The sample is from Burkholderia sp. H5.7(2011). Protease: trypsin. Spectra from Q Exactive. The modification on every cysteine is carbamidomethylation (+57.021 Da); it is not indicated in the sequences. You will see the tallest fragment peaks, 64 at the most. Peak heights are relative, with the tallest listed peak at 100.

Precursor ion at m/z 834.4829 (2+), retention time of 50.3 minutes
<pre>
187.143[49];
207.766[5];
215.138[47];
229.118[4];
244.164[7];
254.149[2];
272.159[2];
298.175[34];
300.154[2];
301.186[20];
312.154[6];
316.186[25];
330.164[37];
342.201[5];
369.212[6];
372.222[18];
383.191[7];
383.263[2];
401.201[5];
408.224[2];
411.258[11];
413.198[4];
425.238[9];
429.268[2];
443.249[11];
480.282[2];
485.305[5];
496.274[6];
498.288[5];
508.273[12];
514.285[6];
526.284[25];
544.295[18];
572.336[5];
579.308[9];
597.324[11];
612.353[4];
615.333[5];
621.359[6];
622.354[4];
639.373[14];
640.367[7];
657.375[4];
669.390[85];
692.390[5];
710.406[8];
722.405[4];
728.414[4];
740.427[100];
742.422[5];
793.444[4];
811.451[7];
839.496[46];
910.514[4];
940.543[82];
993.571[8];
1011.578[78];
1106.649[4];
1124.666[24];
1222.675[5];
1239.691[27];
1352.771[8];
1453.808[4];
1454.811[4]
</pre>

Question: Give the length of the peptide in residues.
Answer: Residue count: 17.

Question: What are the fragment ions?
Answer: [(244.164, "y2 +PK"), (301.186, "y3 +G"), (372.222, "y4 +A"), (485.305, "y5 +L"), (572.336, "y6 +S"), (669.390, "y7 +P"), (740.427, "y8 +A"), (839.496, "y9 +V"), (940.543, "y10 +T"), (1011.578, "y11 +A"), (1124.666, "y12 +L"), (1239.691, "y13 +D"), (1352.771, "y14 +L"), (1453.808, "y15 +T"), (215.138, "b2 +TL"), (316.186, "b3 +T"), (429.268, "b4 +L"), (544.295, "b5 +D"), (657.375, "b6 +L"), (728.414, "b7 +A"), (993.571, "y11-H2O"), (1106.649, "y12-H2O"), (298.175, "b3-H2O"), (411.258, "b4-H2O"), (526.284, "b5-H2O"), (639.373, "b6-H2O"), (710.406, "b7-H2O"), (811.451, "b8-H2O"), (910.514, "b9-H2O"), (187.143, "a2"), (229.118, "int(LD)"), (254.149, "int(ATV-H2O)"), (272.159, "int(ATV)"), (300.154, "int(DLA)"), (312.154, "int(TLD-H2O)"), (330.164, "int(TLD)"), (342.201, "int(LDL)"), (369.212, "int(TVAP)"), (401.201, "int(DLAT)"), (443.249, "int(LTLD)"), (1454.811, "y15 isotope")]

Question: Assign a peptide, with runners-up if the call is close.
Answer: TLTLDLATVAPSLAGPK
Match confidence: 99%